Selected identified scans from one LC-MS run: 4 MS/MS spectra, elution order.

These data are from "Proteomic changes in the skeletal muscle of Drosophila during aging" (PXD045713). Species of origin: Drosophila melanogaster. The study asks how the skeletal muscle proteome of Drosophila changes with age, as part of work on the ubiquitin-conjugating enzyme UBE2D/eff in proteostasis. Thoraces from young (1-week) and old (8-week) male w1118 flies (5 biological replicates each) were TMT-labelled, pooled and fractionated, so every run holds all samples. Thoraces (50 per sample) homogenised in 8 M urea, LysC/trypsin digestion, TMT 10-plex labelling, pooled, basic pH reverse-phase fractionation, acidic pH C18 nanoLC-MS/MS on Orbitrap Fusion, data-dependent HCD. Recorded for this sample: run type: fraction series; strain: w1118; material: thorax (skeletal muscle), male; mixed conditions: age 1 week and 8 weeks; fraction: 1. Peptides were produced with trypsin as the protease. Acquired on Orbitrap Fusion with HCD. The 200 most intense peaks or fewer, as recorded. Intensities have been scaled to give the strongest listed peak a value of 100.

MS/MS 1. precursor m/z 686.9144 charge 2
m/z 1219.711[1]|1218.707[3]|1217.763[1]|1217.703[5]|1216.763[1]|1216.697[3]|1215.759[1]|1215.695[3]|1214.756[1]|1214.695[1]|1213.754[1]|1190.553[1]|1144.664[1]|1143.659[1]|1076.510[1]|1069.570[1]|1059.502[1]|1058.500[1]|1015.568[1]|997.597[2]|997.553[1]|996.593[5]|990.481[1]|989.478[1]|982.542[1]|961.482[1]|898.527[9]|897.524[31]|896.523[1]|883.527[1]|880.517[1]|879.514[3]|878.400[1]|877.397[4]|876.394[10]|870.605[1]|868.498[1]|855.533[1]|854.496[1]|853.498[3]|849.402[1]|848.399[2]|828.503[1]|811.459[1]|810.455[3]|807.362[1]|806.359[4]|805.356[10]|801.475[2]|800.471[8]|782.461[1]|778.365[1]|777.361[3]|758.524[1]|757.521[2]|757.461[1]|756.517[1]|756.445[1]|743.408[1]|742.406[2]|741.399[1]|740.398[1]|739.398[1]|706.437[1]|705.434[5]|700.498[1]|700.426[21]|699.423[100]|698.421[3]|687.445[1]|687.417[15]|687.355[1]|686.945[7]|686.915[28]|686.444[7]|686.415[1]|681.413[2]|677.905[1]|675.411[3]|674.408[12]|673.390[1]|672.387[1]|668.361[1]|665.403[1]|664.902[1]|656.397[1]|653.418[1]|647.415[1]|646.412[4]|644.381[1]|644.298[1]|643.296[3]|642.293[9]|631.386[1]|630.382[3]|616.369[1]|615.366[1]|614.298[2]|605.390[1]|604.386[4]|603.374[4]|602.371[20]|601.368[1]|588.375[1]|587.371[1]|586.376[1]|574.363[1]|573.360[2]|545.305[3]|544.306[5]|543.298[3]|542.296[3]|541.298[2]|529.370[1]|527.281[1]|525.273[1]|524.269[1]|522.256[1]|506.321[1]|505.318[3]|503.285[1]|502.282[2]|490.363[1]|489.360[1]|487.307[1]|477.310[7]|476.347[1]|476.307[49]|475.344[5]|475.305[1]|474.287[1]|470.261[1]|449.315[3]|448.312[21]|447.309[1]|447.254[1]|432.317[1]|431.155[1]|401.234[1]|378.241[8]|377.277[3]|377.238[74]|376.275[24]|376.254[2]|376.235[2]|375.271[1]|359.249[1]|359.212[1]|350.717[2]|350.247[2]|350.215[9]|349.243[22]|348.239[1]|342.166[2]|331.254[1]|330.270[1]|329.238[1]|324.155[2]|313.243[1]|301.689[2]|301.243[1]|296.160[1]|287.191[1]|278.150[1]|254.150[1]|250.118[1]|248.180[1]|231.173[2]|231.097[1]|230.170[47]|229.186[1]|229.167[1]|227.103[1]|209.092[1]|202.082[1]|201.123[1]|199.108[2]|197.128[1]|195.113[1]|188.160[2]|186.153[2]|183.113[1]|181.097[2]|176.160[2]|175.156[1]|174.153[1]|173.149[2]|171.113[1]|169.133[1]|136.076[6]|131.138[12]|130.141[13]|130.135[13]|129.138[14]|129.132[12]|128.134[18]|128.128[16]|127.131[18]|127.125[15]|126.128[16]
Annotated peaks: y1 +K[TMT6plex] = 376.275, y2 +E = 505.318, y3 +P = 602.371, y4 +P = 699.423, y4++ = 350.215, y5 +T = 800.471, y6 +P = 897.524, y7 +V = 996.593, b1 +[TMT6plex]-F = 377.238, b2 +V = 476.307, b3 +P = 573.360, b4 +T = 674.408, b7 +PPE = 997.553, y1-NH3 = 359.249, y2-H2O = 487.307, y4-H2O = 681.413, y5-H2O = 782.461, y6-H2O = 879.514, b4-H2O = 656.397, a1 = 349.243, a2 = 448.312, a4 = 646.412, parent-H2O++ = 677.905, parent++ = 686.915, VP-CO internal = 169.133, PT-CO internal = 171.113, PT-H2O internal = 181.097, PP internal = 195.113, VP internal = 197.128, PT internal = 199.108, PE-H2O internal = 209.092, PE internal = 227.103, PTP-H2O internal = 278.150, PTP internal = 296.160, PPE internal = 324.155, PTPPE internal = 522.256, intact tag = 230.170, reporter ion = 126.128, reporter ion = 127.125, reporter ion = 127.131, reporter ion = 128.128, reporter ion = 128.134, reporter ion = 129.132, reporter ion = 129.138, reporter ion = 130.135, reporter ion = 130.141, reporter ion = 131.138, intact tag isotope = 231.173, a1 isotope = 350.247, y4++ isotope = 350.717, y1 isotope = 377.277, b1 isotope = 378.241, a2 isotope = 449.315, b2 isotope = 477.310, y2 isotope = 506.321, b3 isotope = 574.363, y3 isotope = 603.374, a4 isotope = 647.415, b4 isotope = 675.411, parent++ isotope = 687.417, y4 isotope = 700.426, y5 isotope = 801.475, y6-H2O isotope = 880.517, y6 isotope = 898.527, y7 isotope = 997.597
Possible identities:
* [TMT6plex]-FVPTPPEK[TMT6plex]	secure, 99%
Formula: C60[13C]8H107N11[15N]2O16
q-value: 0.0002
Organism: Drosophila melanogaster
Another precursor seems to contribute: [TMT6plex]-GNTIGPIIK[TMT6plex]/2 at m/z 685.94, with b2 = 401.234, y2 = 489.360, b3 = 502.282, b4 = 615.366, b5 = 672.387, y5 = 756.517

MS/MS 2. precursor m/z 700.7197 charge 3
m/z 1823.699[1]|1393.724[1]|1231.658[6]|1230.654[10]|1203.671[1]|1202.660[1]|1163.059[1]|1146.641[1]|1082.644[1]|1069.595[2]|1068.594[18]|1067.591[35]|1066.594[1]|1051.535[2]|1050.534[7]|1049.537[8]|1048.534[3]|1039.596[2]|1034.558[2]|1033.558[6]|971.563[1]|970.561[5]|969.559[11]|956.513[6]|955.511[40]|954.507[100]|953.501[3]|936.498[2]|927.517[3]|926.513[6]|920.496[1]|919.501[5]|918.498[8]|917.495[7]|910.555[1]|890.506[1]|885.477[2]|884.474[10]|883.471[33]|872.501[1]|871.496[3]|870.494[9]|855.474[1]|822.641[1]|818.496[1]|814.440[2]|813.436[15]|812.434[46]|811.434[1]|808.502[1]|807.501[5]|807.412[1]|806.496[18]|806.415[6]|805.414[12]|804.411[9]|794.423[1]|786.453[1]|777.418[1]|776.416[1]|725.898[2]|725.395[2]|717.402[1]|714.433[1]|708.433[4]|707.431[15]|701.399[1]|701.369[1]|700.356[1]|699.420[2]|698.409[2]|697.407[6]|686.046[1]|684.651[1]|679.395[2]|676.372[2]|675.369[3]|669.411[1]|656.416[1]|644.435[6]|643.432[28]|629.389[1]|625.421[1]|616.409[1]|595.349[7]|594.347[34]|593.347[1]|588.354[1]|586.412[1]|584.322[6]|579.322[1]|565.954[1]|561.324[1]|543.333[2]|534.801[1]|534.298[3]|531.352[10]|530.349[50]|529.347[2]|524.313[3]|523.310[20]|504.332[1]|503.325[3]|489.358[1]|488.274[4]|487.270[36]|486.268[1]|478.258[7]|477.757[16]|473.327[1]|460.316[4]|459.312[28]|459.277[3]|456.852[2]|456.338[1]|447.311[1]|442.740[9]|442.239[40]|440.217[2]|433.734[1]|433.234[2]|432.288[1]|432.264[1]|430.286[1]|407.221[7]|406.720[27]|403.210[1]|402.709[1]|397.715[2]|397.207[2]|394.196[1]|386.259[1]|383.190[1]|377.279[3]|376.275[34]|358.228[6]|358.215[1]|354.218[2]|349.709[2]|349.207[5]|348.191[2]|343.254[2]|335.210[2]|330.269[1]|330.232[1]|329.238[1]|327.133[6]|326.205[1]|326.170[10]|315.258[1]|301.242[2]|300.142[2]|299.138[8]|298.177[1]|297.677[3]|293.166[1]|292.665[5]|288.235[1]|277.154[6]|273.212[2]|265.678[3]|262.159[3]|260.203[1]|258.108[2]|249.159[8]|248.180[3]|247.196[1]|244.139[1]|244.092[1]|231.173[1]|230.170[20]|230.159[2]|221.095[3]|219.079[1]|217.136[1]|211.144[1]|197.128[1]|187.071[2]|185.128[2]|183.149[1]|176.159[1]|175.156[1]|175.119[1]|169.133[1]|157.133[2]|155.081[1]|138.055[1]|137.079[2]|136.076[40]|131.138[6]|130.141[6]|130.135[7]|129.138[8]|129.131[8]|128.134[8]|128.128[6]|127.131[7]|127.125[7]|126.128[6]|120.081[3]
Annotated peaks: y1 +K[TMT6plex] = 376.275, y2 +M[Oxidation] = 523.310, y2++ = 262.159, y3 +A = 594.347, y3++ = 297.677, y4 +L = 707.431, y4++ = 354.218, y5 +Y = 870.494, y6 +Y = 1033.558, y7 +I = 1146.641, b1 +[TMT6plex]-Q = 358.228, b2 +E = 487.270, b3 +P = 584.322, b4 +L = 697.407, b5 +D = 812.434, b6 +A = 883.471, b7 +A = 954.507, b8 +I = 1067.591, b9 +Y = 1230.654, b10 +Y = 1393.724, y2-CH4SO = 459.312, y2-CH4SO++ = 230.159, y3-CH4SO = 530.349, y3-CH4SO++ = 265.678, y4-CH4SO = 643.432, y5-CH4SO = 806.496, y6-CH4SO = 969.559, y7-CH4SO = 1082.644, b4-H2O = 679.395, b5-H2O = 794.423, b7-H2O = 936.498, a1 = 330.232, a2 = 459.277, a4 = 669.411, a6 = 855.474, a7 = 926.513, a8 = 1039.596, a9 = 1202.660, AI-CO internal = 157.133, PL-CO internal = 183.149, AI internal = 185.128, DA internal = 187.071, PL internal = 211.144, AM[Oxidation] internal = 219.079, IY-CO internal = 249.159, DAA internal = 258.108, IY internal = 277.154, YY-CO internal = 299.138, PLD internal = 326.170, YY internal = 327.133, AIY internal = 348.191, PLDA internal = 397.207, IYY internal = 440.217, imm Y = 136.076, intact tag = 230.170, reporter ion = 126.128, reporter ion = 127.125, reporter ion = 127.131, reporter ion = 128.128, reporter ion = 128.134, reporter ion = 129.131, reporter ion = 129.138, reporter ion = 130.135, reporter ion = 130.141, reporter ion = 131.138, imm Y isotope = 137.079, intact tag isotope = 231.173, y3++ isotope = 298.177, YY-CO internal isotope = 300.142, y1 isotope = 377.279, y2-CH4SO isotope = 460.316, b2 isotope = 488.274, y2 isotope = 524.313, y3-CH4SO isotope = 531.352, y3 isotope = 595.349, y4-CH4SO isotope = 644.435, b4 isotope = 698.409, y4 isotope = 708.433, y5-CH4SO isotope = 807.501, y5-CH4SO 2nd isotope = 808.502, b5 isotope = 813.436, b5 2nd isotope = 814.440, y5 isotope = 871.496, y5 2nd isotope = 872.501, b6 isotope = 884.474, b6 2nd isotope = 885.477, a7 isotope = 927.517, b7 isotope = 955.511, b7 2nd isotope = 956.513, y6-CH4SO isotope = 970.561, y6-CH4SO 2nd isotope = 971.563, y6 isotope = 1034.558, b8 isotope = 1068.594, b8 2nd isotope = 1069.595, a9 isotope = 1203.671, b9 isotope = 1231.658
Possible identities:
* [TMT6plex]-QEPLDAAIYYLAM[Oxidation]K[TMT6plex]	secure, 99%
Formula: C91[13C]8H156N18[15N]2O27S
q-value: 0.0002
Organism: Drosophila melanogaster

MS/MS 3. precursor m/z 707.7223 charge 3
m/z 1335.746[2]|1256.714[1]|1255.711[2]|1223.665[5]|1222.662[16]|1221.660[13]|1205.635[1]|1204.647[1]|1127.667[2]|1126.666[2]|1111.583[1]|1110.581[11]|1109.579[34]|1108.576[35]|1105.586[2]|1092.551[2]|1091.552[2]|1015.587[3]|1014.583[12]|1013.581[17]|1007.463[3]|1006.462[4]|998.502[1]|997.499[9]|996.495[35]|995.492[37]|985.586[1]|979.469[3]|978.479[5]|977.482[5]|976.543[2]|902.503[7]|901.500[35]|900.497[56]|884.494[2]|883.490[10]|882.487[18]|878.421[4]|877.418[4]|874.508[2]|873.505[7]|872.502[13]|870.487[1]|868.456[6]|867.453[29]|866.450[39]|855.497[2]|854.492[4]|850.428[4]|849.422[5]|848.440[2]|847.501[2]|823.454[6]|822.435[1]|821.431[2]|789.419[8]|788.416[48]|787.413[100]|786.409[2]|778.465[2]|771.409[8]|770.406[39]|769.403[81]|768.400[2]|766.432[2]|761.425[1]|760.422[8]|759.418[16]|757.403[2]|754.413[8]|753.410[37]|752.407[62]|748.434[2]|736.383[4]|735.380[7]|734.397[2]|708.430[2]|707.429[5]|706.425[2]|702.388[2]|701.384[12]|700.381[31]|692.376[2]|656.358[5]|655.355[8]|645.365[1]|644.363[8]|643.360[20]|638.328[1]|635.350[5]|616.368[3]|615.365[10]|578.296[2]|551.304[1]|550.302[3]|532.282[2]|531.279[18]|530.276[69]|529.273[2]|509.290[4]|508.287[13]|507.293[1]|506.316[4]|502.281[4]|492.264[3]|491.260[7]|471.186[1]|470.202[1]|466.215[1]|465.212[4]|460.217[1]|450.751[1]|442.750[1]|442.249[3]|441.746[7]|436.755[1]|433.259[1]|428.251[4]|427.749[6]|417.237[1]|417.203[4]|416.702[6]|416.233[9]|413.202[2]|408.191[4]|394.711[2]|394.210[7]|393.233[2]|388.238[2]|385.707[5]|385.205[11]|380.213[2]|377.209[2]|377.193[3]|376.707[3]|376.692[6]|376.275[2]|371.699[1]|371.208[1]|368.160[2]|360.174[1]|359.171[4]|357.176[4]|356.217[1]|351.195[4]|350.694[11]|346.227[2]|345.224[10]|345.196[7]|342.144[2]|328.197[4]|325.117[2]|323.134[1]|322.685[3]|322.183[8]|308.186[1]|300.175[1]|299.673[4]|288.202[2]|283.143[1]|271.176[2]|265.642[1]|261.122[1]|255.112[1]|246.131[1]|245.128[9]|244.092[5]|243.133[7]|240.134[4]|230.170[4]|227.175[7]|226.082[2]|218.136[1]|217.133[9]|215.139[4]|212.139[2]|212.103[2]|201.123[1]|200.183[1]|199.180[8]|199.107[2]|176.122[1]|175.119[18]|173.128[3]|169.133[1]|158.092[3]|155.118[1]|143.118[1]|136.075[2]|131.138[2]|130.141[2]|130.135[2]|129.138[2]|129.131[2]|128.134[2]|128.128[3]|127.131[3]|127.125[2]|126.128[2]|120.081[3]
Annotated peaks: y1 +R = 175.119, y2 +L = 288.202, y3 +G = 345.224, y4 +Y = 508.287, y5 +F = 655.355, y6 +P = 752.407, y6++ = 376.707, y7 +N = 866.450, y8 +E = 995.492, y9 +L = 1108.576, y10 +I = 1221.660, b1 +[TMT6plex]-D = 345.196, b2 +A = 416.233, b3 +N = 530.276, b4 +I = 643.360, b5 +G = 700.381, b6 +S = 787.413, b7 +I = 900.497, b8 +I = 1013.581, b9 +L = 1126.666, b10 +E = 1255.711, y1-NH3 = 158.092, y2-NH3 = 271.176, y3-NH3 = 328.197, y4-NH3 = 491.260, y5-NH3 = 638.328, y6-NH3 = 735.380, y7-NH3 = 849.422, y8-H2O = 977.482, y9-NH3 = 1091.552, b6-H2O = 769.403, b7-H2O = 882.487, a2 = 388.238, a3 = 502.281, a4 = 615.365, a6 = 759.418, a7 = 872.502, a8 = 985.586, SI-CO internal = 173.128, II-CO internal = 199.180, SI internal = 201.123, NP internal = 212.103, LE-CO internal = 215.139, PF-CO internal = 217.133, EN-H2O internal = 226.082, II internal = 227.175, LE internal = 243.133, EN internal = 244.092, PF internal = 245.128, ILE internal = 356.217, LEN internal = 357.176, NPF internal = 359.171, FYG internal = 368.160, PFY internal = 408.191, PFYG internal = 465.212, PFYGL internal = 578.296, imm F = 120.081, imm Y = 136.075, intact tag = 230.170, reporter ion = 126.128, reporter ion = 127.125, reporter ion = 127.131, reporter ion = 128.128, reporter ion = 128.134, reporter ion = 129.131, reporter ion = 129.138, reporter ion = 130.135, reporter ion = 130.141, reporter ion = 131.138, y1 isotope = 176.122, II-CO internal isotope = 200.183, PF-CO internal isotope = 218.136, PF internal isotope = 246.131, y3 isotope = 346.227, NPF internal isotope = 360.174, y6++ isotope = 377.209, b2 isotope = 417.237, PFYG internal isotope = 466.215, y4-NH3 isotope = 492.264, y4 isotope = 509.290, b3 isotope = 531.279, b3 2nd isotope = 532.282, a4 isotope = 616.368, b4 isotope = 644.363, b4 2nd isotope = 645.365, y5 isotope = 656.358, b5 isotope = 701.384, b5 2nd isotope = 702.388, y6-NH3 isotope = 736.383, y6 isotope = 753.410, y6 2nd isotope = 754.413, a6 isotope = 760.422, a6 2nd isotope = 761.425, b6-H2O isotope = 770.406, b6-H2O 2nd isotope = 771.409, b6 isotope = 788.416, b6 2nd isotope = 789.419, y7-NH3 isotope = 850.428, y7 isotope = 867.453, y7 2nd isotope = 868.456, a7 isotope = 873.505, a7 2nd isotope = 874.508, b7-H2O isotope = 883.490, b7-H2O 2nd isotope = 884.494, b7 isotope = 901.500, b7 2nd isotope = 902.503, y8-H2O isotope = 978.479, y8 isotope = 996.495, y8 2nd isotope = 997.499, y8 3rd isotope = 998.502, b8 isotope = 1014.583, b8 2nd isotope = 1015.587, y9-NH3 isotope = 1092.551, y9 isotope = 1109.579, y9 2nd isotope = 1110.581, y9 3rd isotope = 1111.583, b9 isotope = 1127.667, y10 isotope = 1222.662, y10 2nd isotope = 1223.665, b10 isotope = 1256.714
Possible identities:
* [TMT6plex]-DANIGSIILENPFYGLR	secure, 99%
Formula: C94[13C]4H154N23[15N]O28
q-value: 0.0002
Organism: Drosophila melanogaster

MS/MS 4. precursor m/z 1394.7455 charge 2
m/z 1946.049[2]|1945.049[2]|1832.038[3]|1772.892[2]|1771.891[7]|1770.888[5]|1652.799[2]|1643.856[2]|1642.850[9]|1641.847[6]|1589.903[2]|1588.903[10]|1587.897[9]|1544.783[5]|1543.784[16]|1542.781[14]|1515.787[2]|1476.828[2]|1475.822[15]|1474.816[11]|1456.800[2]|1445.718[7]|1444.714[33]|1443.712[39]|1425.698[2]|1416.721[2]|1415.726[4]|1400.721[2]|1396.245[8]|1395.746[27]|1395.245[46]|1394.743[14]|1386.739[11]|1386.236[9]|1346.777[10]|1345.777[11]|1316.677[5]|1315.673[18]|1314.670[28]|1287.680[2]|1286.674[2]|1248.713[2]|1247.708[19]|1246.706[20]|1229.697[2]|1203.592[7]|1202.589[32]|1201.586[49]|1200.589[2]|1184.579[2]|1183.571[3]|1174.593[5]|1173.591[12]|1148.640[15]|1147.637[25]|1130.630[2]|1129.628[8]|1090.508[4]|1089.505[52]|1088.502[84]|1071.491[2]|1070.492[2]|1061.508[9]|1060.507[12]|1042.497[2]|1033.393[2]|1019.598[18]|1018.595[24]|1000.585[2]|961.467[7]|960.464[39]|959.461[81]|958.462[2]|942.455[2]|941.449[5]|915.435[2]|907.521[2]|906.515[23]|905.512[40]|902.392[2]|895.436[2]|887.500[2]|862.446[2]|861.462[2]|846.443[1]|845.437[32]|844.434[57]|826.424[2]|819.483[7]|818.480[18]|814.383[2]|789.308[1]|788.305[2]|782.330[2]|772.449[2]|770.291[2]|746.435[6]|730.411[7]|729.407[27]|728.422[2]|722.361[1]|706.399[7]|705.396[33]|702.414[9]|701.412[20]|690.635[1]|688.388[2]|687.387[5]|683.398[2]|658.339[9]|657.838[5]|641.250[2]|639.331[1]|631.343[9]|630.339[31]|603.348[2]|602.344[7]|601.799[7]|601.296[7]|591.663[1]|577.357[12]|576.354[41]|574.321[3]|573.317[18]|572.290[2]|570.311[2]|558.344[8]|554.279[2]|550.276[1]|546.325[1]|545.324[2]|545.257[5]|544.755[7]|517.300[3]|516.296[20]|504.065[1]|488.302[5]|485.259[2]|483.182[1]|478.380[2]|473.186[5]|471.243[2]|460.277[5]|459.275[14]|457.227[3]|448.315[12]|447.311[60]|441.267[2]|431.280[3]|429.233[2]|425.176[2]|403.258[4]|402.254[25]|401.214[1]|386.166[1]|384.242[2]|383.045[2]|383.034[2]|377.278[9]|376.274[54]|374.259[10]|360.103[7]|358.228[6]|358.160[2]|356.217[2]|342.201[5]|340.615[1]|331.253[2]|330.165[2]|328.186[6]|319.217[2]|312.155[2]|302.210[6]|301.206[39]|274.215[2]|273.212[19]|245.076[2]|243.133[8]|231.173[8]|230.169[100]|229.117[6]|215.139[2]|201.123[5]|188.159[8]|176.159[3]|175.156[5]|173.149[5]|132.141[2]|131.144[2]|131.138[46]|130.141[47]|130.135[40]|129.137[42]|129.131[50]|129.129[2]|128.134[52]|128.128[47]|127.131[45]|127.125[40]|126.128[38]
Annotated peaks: y1 +K[TMT6plex] = 376.274, y2 +A = 447.311, y3 +E = 576.354, y4 +E = 705.396, y5 +L = 818.480, y6 +S = 905.512, y7 +L = 1018.595, y8 +E = 1147.637, y9 +V = 1246.706, y10 +V = 1345.777, y11 +E = 1474.816, y12 +I = 1587.897, y15 +DEI = 1945.049, b1 +[TMT6plex]-A = 301.206, b2 +T = 402.254, b3 +G = 459.275, b4 +G = 516.296, b5 +G = 573.317, b6 +G = 630.339, b7 +V = 729.407, b8 +D = 844.434, b9 +D = 959.461, b10 +E = 1088.502, b11 +I = 1201.586, b12 +I = 1314.670, b13 +E = 1443.712, b14 +V = 1542.781, b15 +V = 1641.847, b16 +E = 1770.888, y3-H2O = 558.344, y4-H2O = 687.387, y6-H2O = 887.500, y7-H2O = 1000.585, y8-H2O = 1129.628, y11-H2O = 1456.800, b2-H2O = 384.242, b3-H2O = 441.267, b8-H2O = 826.424, b9-H2O = 941.449, b10-H2O = 1070.492, b11-H2O = 1183.571, b13-H2O = 1425.698, a1 = 273.212, a2 = 374.259, a3 = 431.280, a4 = 488.302, a5 = 545.324, a6 = 602.344, a7 = 701.412, a10 = 1060.507, a11 = 1173.591, a12 = 1286.674, a13 = 1415.726, parent-NH3++ = 1386.236, parent++ = 1394.743, LS internal = 201.123, EI-CO internal = 215.139, EV internal = 229.117, EI internal = 243.133, DE internal = 245.076, ELS-H2O internal = 312.155, EVV internal = 328.186, ELS internal = 330.165, IEV internal = 342.201, EII internal = 356.217, DEI internal = 358.160, DDE internal = 360.103, VELS internal = 429.233, EVVE internal = 457.227, DEII internal = 471.243, DDEI internal = 473.186, EIIE internal = 485.259, intact tag = 230.169, reporter ion = 126.128, reporter ion = 127.125, reporter ion = 127.131, reporter ion = 128.128, reporter ion = 128.134, reporter ion = 129.129, reporter ion = 129.131, reporter ion = 129.137, reporter ion = 130.135, reporter ion = 130.141, reporter ion = 131.138, reporter ion = 131.144, reporter ion isotope = 132.141, intact tag isotope = 231.173, a1 isotope = 274.215, b1 isotope = 302.210, y1 isotope = 377.278, b2 isotope = 403.258, y2 isotope = 448.315, b3 isotope = 460.277, b4 isotope = 517.300, b5 isotope = 574.321, y3 isotope = 577.357, a6 isotope = 603.348, b6 isotope = 631.343, y4-H2O isotope = 688.388, a7 isotope = 702.414, y4 isotope = 706.399, b7 isotope = 730.411, y5 isotope = 819.483, b8 isotope = 845.437, b8 2nd isotope = 846.443, y6 isotope = 906.515, y6 2nd isotope = 907.521, b9-H2O isotope = 942.455, b9 isotope = 960.464, b9 2nd isotope = 961.467, y7 isotope = 1019.598, a10 isotope = 1061.508, b10-H2O isotope = 1071.491, b10 isotope = 1089.505, b10 2nd isotope = 1090.508, y8-H2O isotope = 1130.630, y8 isotope = 1148.640, a11 isotope = 1174.593, b11-H2O isotope = 1184.579, b11 isotope = 1202.589, b11 2nd isotope = 1203.592, y9 isotope = 1247.708, y9 2nd isotope = 1248.713, a12 isotope = 1287.680, b12 isotope = 1315.673, b12 2nd isotope = 1316.677, y10 isotope = 1346.777, parent-NH3++ isotope = 1386.739, a13 isotope = 1416.721, b13 isotope = 1444.714, b13 2nd isotope = 1445.718, y11 isotope = 1475.822, y11 2nd isotope = 1476.828, b14 isotope = 1543.784, b14 2nd isotope = 1544.783, y12 isotope = 1588.903, y12 2nd isotope = 1589.903, b15 isotope = 1642.850, b15 2nd isotope = 1643.856, b16 isotope = 1771.891, b16 2nd isotope = 1772.892, y15 isotope = 1946.049
Possible identities:
* [TMT6plex]-ATGGGGVDDEIIEVVELSLEEAK[TMT6plex]	secure, 99%
Formula: C115[13C]8H204N26[15N]2O44
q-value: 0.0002